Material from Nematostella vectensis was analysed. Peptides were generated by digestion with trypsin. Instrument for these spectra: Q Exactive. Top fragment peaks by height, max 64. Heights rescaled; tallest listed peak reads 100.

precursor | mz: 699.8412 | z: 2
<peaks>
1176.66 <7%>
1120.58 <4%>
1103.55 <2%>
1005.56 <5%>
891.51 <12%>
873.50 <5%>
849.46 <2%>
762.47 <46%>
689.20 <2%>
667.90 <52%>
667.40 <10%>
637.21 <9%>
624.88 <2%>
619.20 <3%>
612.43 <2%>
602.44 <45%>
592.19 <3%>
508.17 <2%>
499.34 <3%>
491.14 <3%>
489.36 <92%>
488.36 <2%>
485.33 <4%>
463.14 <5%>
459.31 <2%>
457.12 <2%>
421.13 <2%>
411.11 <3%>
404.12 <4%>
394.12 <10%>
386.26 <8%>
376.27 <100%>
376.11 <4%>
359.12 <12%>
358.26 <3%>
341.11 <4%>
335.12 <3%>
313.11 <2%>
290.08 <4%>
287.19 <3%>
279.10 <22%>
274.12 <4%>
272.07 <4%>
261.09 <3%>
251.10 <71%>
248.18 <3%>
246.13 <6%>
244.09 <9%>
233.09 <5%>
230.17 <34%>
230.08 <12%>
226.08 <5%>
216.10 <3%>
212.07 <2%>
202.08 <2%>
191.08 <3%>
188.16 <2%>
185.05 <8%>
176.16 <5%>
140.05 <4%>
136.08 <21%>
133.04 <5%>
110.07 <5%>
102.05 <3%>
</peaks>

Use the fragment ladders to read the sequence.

A neutral mass of 1397.668 Da follows from the precursor at m/z 699.8412 with charge 2+.

We read the y series from the C-terminus, starting from water plus a proton (19.018):
y1 376.27: +357.25 = K(+229.16)
y2 489.36: +113.09 = L/I
y3 602.44: +113.08 = L/I
y4 762.47: +160.03 = C(+57.02)
y5 891.51: +129.04 = E
y6 1005.56: +114.05 = N
y7 1120.58: +115.02 = D
Interval from the last y ion to the full peptide (MH+): 278.10 = a gap that could be D + Y, or F + M, or M + M(+15.99)

b ions: N-terminus first, starting mass one proton (1.007):
b2 279.10: +278.09 = a gap that could be D + Y, or F + M, or M + M(+15.99)
b3 394.12: +115.02 = D
b4 508.17: +114.05 = N
b5 637.21: +129.04 = E

These singly charged ions give only part of the sequence: [278.09 Da]DNEC(cam)LLK(tmt). Read L as L or I.

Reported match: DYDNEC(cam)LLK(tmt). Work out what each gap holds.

278.09 = DY (calculated 278.090)
Peptide mass: 1397.670 Da (calculated).

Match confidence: 99%
Explained peaks: 102.05 [imm. E], 133.04 [imm. C(cam)], 136.08 [imm. Y], 202.08 [internal DN-CO], 216.10 [internal NE-CO], 226.08 [internal NE-H2O], 230.08 [internal DN], 230.17 [tag ion], 244.09 [internal NE], 246.13 [internal C(cam)L-CO], 251.10 [a2], 261.09 [b2-H2O], 272.07 [internal EC(cam)-H2O], 274.12 [internal C(cam)L], 279.10 [b2], 290.08 [internal EC(cam)], 341.11 [internal DNE-H2O], 358.26 [y1-H2O], 359.12 [internal DNE], 376.11 [b3-H2O], 376.27 [y1], 394.12 [b3], 404.12 [internal NEC(cam)], 489.36 [y2], 491.14 [b4-NH3], 508.17 [b4], 602.44 [y3], 619.20 [b5-H2O], 637.21 [b5], 762.47 [y4], 873.50 [y5-H2O], 891.51 [y5], 1005.56 [y6], 1103.55 [y7-NH3], 1120.58 [y7]